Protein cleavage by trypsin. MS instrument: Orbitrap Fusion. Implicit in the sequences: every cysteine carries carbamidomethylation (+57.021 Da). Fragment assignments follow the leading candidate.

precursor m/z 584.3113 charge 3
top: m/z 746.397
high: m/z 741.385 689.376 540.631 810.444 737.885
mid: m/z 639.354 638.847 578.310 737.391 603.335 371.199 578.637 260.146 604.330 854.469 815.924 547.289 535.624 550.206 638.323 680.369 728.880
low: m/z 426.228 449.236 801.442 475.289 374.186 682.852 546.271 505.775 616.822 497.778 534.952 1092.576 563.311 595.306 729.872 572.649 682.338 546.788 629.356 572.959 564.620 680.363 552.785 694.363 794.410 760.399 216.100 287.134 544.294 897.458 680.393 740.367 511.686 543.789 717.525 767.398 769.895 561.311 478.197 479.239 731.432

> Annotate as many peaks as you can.
475.289: y5; 604.330: y6 +E; 741.385: y7 +H; 371.199: y7++; 854.469: y8 +I; 1092.576: y10 +TH; 546.788: y10++; 603.335: y11++ +L; 638.847: y12++ +A; 689.376: y13++ +T; 746.397: y14++ +N; 810.444: y15++ +K; 540.631: y15+++; 260.146: b2 +MK; 374.186: b3 +N; 546.271: b5 +TA; 760.399: b7 +LT; 897.458: b8 +H; 449.236: b8++; 505.775: b9++ +I; 682.338: b12++ +HES; 767.398: b14++ +LG; 680.369: y13-H2O++; 737.391: y14-H2O++; 737.885: y14-NH3++; 801.442: y15-H2O++; 729.872: b13-H2O++; 794.410: b15-NH3++; 578.310: parent-H2O+++; 578.637: parent-NH3+++; 287.134: int NTA; 639.354: y12++ iso1

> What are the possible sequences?
MKNTALTHIHESLGAK
Assignment confidence: high
Lower-ranked matches: none found